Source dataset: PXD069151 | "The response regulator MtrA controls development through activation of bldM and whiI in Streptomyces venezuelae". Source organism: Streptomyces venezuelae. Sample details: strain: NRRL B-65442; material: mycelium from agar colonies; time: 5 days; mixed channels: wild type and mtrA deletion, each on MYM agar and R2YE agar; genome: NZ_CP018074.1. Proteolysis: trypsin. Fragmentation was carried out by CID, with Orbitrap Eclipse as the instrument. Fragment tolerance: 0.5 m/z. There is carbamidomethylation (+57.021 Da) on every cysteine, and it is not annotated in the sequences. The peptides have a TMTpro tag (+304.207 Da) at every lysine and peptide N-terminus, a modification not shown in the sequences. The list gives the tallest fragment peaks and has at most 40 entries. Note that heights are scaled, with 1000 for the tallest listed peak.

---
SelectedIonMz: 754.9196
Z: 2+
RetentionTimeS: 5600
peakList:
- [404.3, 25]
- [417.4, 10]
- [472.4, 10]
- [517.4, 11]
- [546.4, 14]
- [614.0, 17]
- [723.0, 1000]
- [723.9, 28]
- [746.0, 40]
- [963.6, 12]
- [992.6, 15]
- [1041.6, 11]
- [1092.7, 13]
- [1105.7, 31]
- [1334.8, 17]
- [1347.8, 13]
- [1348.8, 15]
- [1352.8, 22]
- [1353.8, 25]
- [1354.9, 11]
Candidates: {"VLGM[Oxidation]IEEIER": "good"}
PTMs: oxidation on M4; Calculated mass: 1507.8241 Da; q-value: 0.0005; Neutral mass: 1507.825 Da; Order not shown by the fragments: L2-E6, I8-E9
Ions assigned: p-H2O++ at 746.0, y9+ at 1105.7, b1+ at 404.3, b9+ at 1334.8, b7+ at 1092.7, b6+ at 963.6, y3+ at 417.4